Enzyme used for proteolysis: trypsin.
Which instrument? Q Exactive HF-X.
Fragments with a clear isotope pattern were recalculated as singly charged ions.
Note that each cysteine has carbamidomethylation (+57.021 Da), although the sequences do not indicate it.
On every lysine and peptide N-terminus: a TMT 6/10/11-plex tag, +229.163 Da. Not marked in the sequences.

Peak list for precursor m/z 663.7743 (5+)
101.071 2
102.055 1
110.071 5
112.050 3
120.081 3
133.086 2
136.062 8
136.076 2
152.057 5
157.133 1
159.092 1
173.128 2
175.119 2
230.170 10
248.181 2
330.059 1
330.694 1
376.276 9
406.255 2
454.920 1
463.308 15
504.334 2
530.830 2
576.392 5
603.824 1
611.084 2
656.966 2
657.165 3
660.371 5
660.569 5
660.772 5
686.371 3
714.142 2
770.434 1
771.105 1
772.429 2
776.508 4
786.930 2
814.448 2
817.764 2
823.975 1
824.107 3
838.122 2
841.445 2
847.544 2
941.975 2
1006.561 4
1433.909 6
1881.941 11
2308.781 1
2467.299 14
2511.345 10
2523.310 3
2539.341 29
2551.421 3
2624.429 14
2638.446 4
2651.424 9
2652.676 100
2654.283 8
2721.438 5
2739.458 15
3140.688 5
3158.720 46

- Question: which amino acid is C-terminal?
  K = lysine.

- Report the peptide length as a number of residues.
  23 residues.

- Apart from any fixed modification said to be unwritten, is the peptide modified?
  None.

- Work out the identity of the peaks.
  376.276 [y1 +K]; 463.308 [y2 +S]; 576.392 [y3 +I]; 776.508 [y5 +IS]; 847.544 [y6 +A]; 1433.909 [y9 +KTQ]; 770.434 [y16(3+)]; 2551.421 [y18 +LE]; 2638.446 [y19 +S]; 1006.561 [b7]; 603.824 [b9(2+) +AE]; 454.920 [b10(3+) +R]; 1881.941 [b14]; 2539.341 [b18]; 2739.458 [b20 +IS]; 330.694 [b4-NH3(2+)]; 2721.438 [b20-H2O]; 2511.345 [a18]; 660.371 [prec-NH3(5+)]; 101.071 [imm Q]; 102.055 [imm E]; 110.071 [imm H]; 120.081 [imm F]; 230.170 [intact tag]; 660.569 [prec-NH3(5+)+i]; 660.772 [prec-NH3(5+)+2i]

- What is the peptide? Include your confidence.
  RPGHSLEAEREQFDKTQAISISK - 0.99

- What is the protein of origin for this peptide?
  Huntingtin-interacting protein 1-related protein (HIP1R, O75146), residues 15 to 37.

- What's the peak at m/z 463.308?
  Assignment for m/z 463.308: y2, i.e. the last 2 residues (SK), charge 1+.